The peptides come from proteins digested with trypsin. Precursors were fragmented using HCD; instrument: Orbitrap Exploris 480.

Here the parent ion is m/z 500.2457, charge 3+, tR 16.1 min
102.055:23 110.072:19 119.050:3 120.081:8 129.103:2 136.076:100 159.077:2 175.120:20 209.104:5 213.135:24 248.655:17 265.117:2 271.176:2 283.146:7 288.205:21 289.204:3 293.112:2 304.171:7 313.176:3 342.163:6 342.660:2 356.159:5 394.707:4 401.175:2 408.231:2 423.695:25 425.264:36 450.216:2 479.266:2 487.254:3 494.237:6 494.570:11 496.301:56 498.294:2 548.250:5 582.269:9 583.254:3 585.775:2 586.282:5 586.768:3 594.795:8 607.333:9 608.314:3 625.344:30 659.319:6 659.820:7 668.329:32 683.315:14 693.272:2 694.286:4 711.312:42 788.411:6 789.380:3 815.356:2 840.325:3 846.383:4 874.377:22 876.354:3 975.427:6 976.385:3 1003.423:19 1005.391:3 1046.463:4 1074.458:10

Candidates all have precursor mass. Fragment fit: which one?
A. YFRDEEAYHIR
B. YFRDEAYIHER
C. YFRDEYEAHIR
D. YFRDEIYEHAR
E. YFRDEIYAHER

C: YFRDEYEAHIR.

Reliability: secure
Interpreted peaks: imm E at 102.055, imm H at 110.072, imm F at 120.081, imm Y at 136.076, y1 at 175.120, internal AH at 209.104, y3²⁺ at 213.135, y4²⁺ at 248.655, y2-NH3 at 271.176, a2 at 283.146, y2 at 288.205, internal EY at 293.112, y5-H2O²⁺ at 304.171, y5²⁺ at 313.176, b5²⁺ at 356.159, y6²⁺ at 394.707, y3 at 425.264, b3-NH3 at 450.216, p-H2O³⁺ at 494.237, p-NH3³⁺ at 494.570, y4 at 496.301, internal FRDE at 548.250, b4 at 582.269, y9-NH3²⁺ at 586.282, y9²⁺ at 594.795, y5-H2O at 607.333, y5-NH3 at 608.314, y5 at 625.344, y10-H2O²⁺ at 659.319, y10-NH3²⁺ at 659.820, y10²⁺ at 668.329, a5 at 683.315, b5-NH3 at 694.286, b5 at 711.312, y6 at 788.411, a6 at 846.383, b6 at 874.377, a7 at 975.427, b7 at 1003.423, a8 at 1046.463, b8 at 1074.458